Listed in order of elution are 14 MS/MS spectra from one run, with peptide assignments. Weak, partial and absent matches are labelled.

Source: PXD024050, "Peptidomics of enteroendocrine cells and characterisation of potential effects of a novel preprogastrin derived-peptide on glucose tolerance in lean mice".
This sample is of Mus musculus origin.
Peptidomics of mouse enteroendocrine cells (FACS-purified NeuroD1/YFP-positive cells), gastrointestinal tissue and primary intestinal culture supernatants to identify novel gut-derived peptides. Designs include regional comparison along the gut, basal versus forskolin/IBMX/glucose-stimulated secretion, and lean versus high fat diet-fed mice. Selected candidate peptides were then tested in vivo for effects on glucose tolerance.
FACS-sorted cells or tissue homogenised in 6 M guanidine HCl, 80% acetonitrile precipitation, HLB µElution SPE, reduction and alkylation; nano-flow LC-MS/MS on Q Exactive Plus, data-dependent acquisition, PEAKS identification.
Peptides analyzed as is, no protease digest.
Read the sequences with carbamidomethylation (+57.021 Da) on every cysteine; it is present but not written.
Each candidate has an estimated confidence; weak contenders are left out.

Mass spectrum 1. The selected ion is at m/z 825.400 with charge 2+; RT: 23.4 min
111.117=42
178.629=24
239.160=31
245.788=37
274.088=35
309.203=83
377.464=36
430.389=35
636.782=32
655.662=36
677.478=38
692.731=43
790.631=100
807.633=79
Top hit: not identified

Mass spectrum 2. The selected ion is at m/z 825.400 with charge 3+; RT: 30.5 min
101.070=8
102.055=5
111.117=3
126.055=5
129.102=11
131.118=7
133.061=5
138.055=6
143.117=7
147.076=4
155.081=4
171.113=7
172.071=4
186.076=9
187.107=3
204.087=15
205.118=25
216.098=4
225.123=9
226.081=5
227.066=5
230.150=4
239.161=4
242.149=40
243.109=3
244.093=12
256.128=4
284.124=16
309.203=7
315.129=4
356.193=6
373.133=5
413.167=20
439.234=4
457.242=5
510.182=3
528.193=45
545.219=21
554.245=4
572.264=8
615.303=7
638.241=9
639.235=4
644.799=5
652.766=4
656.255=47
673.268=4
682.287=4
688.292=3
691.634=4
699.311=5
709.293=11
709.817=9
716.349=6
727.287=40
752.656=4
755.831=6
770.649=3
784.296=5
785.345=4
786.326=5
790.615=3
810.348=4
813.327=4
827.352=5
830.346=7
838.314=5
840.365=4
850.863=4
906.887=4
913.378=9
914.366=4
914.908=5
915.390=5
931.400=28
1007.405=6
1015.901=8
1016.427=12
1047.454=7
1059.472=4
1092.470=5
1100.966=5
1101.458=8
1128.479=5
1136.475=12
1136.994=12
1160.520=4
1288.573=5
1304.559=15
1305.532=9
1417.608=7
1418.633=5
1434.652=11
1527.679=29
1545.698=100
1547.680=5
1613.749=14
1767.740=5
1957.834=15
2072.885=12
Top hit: EGEGSKETPRVKRESSDRENPS
Confidence: weak
Identified fragments:
786.326	y7-H2O
915.390	b9
102.055	a1
699.311	y6-H2O
373.133	b4

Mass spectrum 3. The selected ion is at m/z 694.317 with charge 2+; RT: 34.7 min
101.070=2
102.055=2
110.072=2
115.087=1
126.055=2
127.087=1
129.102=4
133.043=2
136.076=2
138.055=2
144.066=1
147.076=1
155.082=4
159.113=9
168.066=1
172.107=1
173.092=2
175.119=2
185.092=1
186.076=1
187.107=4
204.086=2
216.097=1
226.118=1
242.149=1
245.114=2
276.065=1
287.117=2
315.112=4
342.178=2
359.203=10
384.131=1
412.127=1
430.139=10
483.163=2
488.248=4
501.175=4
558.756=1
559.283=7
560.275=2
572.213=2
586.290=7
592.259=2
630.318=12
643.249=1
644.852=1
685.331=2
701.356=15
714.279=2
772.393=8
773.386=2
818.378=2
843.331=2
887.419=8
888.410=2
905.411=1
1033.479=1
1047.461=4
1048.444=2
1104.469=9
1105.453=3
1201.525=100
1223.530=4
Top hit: SVPGCDAAAAEPSR
Confidence: very strong
Mods: only the fixed ones; Calculated mass: 1386.6198 Da; Backbone bonds with an ion: 10 of 13
Identified fragments:
1201.525	y12
701.356	y7
630.318	y6
359.203	y3
430.139	internal PGCD
1104.469	y11
159.113	a2
772.393	y8
887.419	y9
559.283	y5
315.112	internal PGC
501.175	internal PGCDA
155.082	internal PG
187.107	b2
488.248	y4
572.213	internal PGCDAA
175.119	y1
133.043	C(cam) immonium
102.055	E immonium
342.178	y3-NH3
592.259	y12-H2O²⁺
127.087	internal PG-CO
185.092	internal PS
276.065	internal CD

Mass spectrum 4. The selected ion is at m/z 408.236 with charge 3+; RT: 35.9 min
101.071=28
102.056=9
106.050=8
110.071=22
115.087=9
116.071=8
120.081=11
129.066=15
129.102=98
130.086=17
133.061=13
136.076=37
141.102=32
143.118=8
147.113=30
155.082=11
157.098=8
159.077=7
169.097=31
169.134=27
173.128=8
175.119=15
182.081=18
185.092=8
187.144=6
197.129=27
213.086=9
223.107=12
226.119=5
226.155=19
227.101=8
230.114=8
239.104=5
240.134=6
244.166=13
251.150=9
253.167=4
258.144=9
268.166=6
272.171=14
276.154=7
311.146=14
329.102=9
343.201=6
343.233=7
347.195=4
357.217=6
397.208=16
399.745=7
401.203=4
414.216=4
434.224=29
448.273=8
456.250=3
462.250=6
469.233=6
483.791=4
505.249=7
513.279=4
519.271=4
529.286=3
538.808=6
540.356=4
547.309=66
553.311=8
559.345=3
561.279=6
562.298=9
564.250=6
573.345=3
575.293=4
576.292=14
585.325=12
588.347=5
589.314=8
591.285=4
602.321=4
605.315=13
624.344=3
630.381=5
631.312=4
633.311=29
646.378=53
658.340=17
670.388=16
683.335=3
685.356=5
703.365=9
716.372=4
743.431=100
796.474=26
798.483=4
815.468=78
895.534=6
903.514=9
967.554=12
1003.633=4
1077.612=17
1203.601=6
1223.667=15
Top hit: GAQAPKGAQAPVK
Confidence: strong
Mods: none; Calculated mass: 1221.6830 Da; Backbone bonds with an ion: 7 of 12
Identified fragments:
129.102	y1-H2O
147.113	y1
101.071	a2
1077.612	y11-NH3
130.086	y1-NH3
670.388	y7
129.066	b2
553.311	b6
448.273	y9²⁺
343.233	y3
399.745	y8²⁺
895.534	y9
798.483	y8
483.791	y10²⁺

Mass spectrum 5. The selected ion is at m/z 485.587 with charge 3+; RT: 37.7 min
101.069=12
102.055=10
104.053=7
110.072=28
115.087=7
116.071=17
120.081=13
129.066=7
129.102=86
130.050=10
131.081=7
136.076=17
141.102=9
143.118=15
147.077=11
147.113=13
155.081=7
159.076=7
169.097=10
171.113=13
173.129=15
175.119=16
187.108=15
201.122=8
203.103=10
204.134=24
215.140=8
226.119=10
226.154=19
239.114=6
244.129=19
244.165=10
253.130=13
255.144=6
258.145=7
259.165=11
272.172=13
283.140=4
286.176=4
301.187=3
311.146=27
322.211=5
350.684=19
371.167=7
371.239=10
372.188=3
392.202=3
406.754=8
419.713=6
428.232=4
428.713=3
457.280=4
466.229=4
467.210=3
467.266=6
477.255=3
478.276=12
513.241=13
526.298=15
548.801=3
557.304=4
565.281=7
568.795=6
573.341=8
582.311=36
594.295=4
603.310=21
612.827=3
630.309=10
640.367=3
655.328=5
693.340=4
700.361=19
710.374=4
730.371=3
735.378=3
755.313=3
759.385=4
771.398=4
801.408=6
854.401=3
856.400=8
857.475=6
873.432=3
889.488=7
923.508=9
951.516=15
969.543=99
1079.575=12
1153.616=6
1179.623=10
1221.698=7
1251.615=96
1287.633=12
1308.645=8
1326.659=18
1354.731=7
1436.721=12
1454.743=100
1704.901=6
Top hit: GRRPDQQLQGDGK
Confidence: very strong
Mods: none; Calculated mass: 1453.7386 Da; Backbone bonds with an ion: 8 of 12
Identified fragments:
1454.743	precursor
1251.615	b11
129.102	y1-H2O
582.311	b5
204.134	y2
951.516	b8
187.108	y2-NH3
147.113	y1
1079.575	b9
856.400	y8-NH3
1308.645	b12
565.281	b5-NH3
419.713	b7²⁺
568.795	b10²⁺
710.374	b6
283.140	b5-NH3²⁺
693.340	b6-NH3
428.713	y8-NH3²⁺
873.432	y8

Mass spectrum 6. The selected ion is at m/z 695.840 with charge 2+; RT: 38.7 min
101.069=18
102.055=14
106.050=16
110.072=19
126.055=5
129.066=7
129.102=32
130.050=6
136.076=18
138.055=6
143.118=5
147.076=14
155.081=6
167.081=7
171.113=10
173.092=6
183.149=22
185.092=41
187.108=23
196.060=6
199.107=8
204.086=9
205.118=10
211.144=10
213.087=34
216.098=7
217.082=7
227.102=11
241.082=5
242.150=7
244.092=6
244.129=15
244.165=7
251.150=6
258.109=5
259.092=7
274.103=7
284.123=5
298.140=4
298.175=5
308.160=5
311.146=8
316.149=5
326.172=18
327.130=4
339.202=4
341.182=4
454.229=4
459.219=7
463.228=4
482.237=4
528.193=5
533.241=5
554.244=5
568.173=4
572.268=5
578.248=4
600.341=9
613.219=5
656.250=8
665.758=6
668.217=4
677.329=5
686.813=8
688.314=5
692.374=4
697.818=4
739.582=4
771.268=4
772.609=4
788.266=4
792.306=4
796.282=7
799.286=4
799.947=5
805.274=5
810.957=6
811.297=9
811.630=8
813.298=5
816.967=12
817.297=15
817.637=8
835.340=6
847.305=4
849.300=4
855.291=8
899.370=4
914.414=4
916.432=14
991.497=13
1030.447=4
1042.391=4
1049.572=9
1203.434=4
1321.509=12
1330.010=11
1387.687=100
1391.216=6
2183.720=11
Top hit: unknown

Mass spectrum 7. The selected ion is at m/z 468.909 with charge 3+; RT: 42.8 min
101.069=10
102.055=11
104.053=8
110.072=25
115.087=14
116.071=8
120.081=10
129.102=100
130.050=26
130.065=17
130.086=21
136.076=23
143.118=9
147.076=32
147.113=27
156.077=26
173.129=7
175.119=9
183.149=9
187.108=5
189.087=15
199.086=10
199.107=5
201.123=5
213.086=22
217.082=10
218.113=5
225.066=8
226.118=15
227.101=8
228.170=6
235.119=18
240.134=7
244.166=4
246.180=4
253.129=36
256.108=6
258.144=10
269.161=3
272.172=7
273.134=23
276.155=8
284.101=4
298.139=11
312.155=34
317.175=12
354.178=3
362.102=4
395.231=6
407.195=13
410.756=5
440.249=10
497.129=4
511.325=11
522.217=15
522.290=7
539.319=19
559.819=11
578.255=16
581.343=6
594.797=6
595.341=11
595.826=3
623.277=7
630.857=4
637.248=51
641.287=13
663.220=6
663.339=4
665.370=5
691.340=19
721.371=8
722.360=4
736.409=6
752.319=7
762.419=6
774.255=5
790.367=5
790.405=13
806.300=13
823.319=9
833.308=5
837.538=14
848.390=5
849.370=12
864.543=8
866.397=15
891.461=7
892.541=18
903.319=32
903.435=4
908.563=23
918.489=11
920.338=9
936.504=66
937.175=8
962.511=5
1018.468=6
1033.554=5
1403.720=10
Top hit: KVPDVPQGTETPH
Confidence: strong
Mods: none; Calculated mass: 1403.7045 Da; Backbone bonds with an ion: 7 of 12
Identified fragments:
253.129	y2
156.077	y1
110.072	H immonium
539.319	b5
235.119	y2-H2O
866.397	y8
641.287	y6
849.370	y8-NH3
511.325	a5
102.055	E immonium
440.249	b4
623.277	y6-H2O
752.319	y7-NH3
522.290	b5-NH3
228.170	b2
848.390	y8-H2O
354.178	y3

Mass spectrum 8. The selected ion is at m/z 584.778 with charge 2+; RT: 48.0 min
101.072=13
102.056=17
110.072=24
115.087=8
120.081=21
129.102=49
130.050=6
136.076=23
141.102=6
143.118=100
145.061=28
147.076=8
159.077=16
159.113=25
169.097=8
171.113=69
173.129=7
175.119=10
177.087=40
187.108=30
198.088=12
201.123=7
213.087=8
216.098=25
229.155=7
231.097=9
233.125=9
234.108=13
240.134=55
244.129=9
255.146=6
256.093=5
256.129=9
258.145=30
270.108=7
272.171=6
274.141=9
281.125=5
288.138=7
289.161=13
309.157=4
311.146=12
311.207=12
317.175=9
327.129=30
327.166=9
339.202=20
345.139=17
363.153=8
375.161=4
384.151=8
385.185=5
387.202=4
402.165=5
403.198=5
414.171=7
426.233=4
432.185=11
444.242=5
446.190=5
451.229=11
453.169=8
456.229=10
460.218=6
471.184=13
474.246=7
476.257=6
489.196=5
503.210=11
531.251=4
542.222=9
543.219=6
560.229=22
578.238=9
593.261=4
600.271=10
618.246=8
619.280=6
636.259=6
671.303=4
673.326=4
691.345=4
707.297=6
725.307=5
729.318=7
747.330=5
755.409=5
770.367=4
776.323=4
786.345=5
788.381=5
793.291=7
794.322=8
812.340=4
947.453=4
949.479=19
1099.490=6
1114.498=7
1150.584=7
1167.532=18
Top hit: AVSVSFGGTEGSA
Confidence: very strong
Mods: none; Calculated mass: 1167.5408 Da; Backbone bonds with an ion: 8 of 12
Identified fragments:
143.118	a2
171.113	b2
240.134	b3-H2O
177.087	y2
187.108	internal VS
258.145	b3
145.061	internal GS
159.113	internal VS-CO
216.098	y3-H2O
560.229	y7-H2O
120.081	F immonium
339.202	b4-H2O
102.056	E immonium
345.139	y4-H2O
159.077	y2-H2O
234.108	y3
503.210	y6-H2O
578.238	y7
256.129	internal SVS-H2O
231.097	internal TE
274.141	internal SVS
363.153	y4
794.322	y9-H2O
213.087	internal TE-H2O
169.097	internal VS-H2O
707.297	y8-H2O
444.242	b5
446.190	y5-H2O
725.307	y8
788.381	b9-H2O
426.233	b5-H2O
812.340	y9

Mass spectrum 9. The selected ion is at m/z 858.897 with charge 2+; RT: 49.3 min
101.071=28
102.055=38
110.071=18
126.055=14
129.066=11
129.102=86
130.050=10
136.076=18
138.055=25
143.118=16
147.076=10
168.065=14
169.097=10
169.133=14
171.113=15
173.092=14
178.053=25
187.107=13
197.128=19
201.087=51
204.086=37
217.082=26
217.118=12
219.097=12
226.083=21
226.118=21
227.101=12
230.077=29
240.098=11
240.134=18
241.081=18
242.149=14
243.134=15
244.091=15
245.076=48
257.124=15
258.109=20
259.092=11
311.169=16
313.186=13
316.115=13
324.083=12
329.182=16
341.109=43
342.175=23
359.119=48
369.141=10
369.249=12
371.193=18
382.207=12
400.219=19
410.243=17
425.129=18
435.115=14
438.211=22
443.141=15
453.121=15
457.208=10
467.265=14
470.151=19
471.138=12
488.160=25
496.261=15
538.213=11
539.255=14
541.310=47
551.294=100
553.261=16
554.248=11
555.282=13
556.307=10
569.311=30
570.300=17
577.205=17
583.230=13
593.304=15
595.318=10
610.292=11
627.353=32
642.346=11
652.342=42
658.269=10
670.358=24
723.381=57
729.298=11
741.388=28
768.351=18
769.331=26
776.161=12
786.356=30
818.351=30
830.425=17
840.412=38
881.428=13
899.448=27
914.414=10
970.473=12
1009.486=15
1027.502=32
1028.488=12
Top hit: LAQQESEIAGIENDEA
Confidence: strong
Mods: none; Calculated mass: 1715.7850 Da; Backbone bonds with an ion: 7 of 15
Identified fragments:
201.087	y2-H2O
102.055	E immonium
1027.502	b10
786.356	b7
818.351	y8
101.071	Q immonium
899.448	b8
769.331	b7-NH3
768.351	b7-H2O
577.205	y5
553.261	b5-NH3
1009.486	b10-H2O
313.186	b3
316.115	y3-H2O
881.428	b8-H2O
970.473	b9
219.097	y2
729.298	y7-H2O
914.414	y9-NH3

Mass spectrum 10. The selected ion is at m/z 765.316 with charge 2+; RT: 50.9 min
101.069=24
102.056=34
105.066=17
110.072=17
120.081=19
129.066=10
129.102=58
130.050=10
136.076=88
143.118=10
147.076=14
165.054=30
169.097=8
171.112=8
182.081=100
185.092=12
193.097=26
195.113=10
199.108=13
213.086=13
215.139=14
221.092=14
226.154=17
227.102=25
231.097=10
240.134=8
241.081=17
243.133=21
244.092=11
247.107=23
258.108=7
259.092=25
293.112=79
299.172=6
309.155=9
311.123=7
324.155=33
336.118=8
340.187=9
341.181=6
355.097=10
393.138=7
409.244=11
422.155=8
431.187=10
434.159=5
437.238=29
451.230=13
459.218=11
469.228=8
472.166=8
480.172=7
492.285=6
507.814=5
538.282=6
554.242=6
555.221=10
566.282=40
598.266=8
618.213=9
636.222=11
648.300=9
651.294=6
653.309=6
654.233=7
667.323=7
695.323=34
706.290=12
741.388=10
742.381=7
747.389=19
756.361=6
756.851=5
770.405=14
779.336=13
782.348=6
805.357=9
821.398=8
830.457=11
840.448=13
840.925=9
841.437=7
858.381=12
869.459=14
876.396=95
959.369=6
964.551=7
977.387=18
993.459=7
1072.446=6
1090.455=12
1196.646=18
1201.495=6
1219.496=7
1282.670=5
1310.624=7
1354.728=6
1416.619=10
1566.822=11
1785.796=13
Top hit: GYGDSSSPPEIEEY
Confidence: very strong
Mods: none; Calculated mass: 1528.6205 Da; Backbone bonds with an ion: 9 of 13
Identified fragments:
182.081	y1
876.396	y7
136.076	Y immonium
293.112	y2-H2O
566.282	internal PPEIE
102.056	E immonium
695.323	internal PPEIEE
324.155	internal PPE
437.238	internal PPEI
193.097	a2
977.387	b10
221.092	b2
779.336	y6
858.381	y7-H2O
1090.455	b11
636.222	b7-H2O
340.187	internal PEI
336.118	internal YGD
598.266	internal PEIEE
469.228	internal PEIE
422.155	y3-H2O
480.172	b5
654.233	b7
393.138	b4
311.123	y2
1219.496	b12
1072.446	b11-H2O
959.369	b10-H2O
1201.495	b12-H2O

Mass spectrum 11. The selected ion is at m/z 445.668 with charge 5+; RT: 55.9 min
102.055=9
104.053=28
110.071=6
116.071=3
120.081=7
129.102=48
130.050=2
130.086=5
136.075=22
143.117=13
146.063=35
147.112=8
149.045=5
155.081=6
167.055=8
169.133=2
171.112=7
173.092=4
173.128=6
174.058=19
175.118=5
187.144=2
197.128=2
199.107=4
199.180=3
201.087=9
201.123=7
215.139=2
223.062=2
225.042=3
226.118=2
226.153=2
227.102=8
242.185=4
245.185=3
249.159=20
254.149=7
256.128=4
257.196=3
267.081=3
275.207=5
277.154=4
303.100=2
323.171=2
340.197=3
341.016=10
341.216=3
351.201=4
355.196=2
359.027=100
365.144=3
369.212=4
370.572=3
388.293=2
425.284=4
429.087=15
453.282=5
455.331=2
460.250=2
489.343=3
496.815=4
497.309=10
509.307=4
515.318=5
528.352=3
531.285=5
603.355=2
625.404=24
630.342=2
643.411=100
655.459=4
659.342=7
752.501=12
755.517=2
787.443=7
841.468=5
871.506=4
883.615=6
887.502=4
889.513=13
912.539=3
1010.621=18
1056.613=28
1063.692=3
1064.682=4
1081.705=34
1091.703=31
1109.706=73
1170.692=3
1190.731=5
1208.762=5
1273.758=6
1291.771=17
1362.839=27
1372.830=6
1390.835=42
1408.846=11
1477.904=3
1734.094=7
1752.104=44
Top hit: [+42.0106]-MEAVPEKKKKVATVPGTLKK
Confidence: strong
Mods: acetylation on the N-terminus; Calculated mass: 2223.3025 Da; Backbone bonds with an ion: 8 of 19
Identified fragments:
643.411	y6
129.102	y1-H2O
1752.104	y16
146.063	a1
104.053	M immonium
625.404	y6-H2O
174.058	b1
497.309	internal PGTLK
102.055	E immonium
147.112	y1
254.149	internal VPG
1734.094	y16-H2O
130.086	y1-NH3
275.207	y2
256.128	internal PGT
369.212	internal ATVP
257.196	y2-H2O
489.343	y4
528.352	y5-H2O
388.293	y3
355.196	internal PEK
303.100	b2

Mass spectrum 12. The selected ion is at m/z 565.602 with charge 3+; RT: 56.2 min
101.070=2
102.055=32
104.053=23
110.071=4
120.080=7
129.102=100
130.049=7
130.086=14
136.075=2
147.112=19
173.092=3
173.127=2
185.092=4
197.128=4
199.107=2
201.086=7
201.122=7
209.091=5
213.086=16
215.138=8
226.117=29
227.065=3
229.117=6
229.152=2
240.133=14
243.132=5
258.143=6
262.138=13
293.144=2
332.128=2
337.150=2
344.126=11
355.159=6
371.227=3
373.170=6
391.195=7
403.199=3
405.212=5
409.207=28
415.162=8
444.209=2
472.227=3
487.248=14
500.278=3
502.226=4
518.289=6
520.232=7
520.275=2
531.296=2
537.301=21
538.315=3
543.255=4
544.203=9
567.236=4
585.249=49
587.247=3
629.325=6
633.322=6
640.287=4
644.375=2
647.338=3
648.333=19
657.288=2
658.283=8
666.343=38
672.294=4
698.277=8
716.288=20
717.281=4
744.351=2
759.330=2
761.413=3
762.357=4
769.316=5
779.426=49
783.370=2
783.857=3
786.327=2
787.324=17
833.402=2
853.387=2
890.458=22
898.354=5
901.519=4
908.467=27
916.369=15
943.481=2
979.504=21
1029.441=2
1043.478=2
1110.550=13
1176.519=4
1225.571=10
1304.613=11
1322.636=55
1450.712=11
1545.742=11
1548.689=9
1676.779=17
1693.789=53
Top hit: EEREQDEIDQLYK
Confidence: moderate
Identified fragments:
129.102	y1-H2O
779.426	y6
666.343	y5
102.055	a1
908.467	y7
890.458	y7-H2O
147.112	y1
648.333	y5-H2O
787.324	b6
916.369	b7
130.086	y1-NH3
1548.689	b12
769.316	b6-H2O
898.354	b7-H2O
405.212	internal QLY
672.294	b5
761.413	y6-H2O
293.144	y2-NH3
136.075	Y immonium
783.370	y12²⁺
1029.441	b8
101.070	Q immonium

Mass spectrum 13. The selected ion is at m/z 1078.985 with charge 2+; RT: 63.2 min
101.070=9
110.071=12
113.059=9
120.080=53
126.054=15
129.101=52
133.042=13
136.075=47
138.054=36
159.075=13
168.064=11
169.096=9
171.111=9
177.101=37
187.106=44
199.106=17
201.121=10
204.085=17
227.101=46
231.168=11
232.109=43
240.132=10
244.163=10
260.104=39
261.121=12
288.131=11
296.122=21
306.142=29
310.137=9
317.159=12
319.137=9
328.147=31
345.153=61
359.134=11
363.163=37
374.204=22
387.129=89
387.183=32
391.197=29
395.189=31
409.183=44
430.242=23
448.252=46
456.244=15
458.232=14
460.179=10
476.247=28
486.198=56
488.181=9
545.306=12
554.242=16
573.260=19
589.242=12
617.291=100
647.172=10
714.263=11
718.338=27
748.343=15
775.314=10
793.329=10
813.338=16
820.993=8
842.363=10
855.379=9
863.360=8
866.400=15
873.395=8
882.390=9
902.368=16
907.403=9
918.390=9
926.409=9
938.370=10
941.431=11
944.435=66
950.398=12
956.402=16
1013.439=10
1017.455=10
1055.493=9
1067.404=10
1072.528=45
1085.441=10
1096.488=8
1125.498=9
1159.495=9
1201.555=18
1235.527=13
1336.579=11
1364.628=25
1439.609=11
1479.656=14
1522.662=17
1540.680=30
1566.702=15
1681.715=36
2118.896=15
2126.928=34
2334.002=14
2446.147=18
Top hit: GFTGIDSDYEKPETPECVL
Confidence: very strong
Mods: only the fixed ones; Calculated mass: 2155.9620 Da; Backbone bonds with an ion: 14 of 18
Identified fragments:
617.291	y5
387.129	internal PEC
944.435	y8
345.153	b4-H2O
486.198	internal PECV
120.080	F immonium
136.075	Y immonium
448.252	a5
1072.528	y9
363.163	b4
177.101	a2
1681.715	y14
387.183	internal TGID
328.147	internal PET
1540.680	b14
391.197	y3
306.142	b3
476.247	b5
718.338	y6
1364.628	y11
573.260	b6-H2O
1201.555	y10
1522.662	b14-H2O
554.242	internal PETPE
956.402	b9
456.244	internal KPET
1566.702	y13
458.232	b5-H2O
1479.656	y12
133.042	C(cam) immonium
288.131	b3-H2O
1439.609	b13
231.168	y2
1085.441	b10
793.329	b8
938.370	b9-H2O
775.314	b8-H2O
1013.439	b18²⁺
310.137	internal PET-H2O
1055.493	y9-NH3
926.409	y16²⁺

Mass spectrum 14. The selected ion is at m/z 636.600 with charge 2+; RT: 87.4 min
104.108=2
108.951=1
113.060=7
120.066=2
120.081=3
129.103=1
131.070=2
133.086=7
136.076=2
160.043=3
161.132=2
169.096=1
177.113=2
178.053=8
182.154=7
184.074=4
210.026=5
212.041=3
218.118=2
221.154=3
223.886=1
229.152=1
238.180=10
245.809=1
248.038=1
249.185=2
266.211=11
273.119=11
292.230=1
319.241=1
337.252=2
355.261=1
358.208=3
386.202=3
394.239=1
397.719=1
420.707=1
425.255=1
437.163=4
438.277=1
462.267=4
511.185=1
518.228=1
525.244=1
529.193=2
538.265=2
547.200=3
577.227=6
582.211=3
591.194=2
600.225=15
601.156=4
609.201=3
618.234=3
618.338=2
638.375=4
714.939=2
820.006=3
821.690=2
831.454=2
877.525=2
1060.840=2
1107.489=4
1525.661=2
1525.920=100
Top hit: no confident match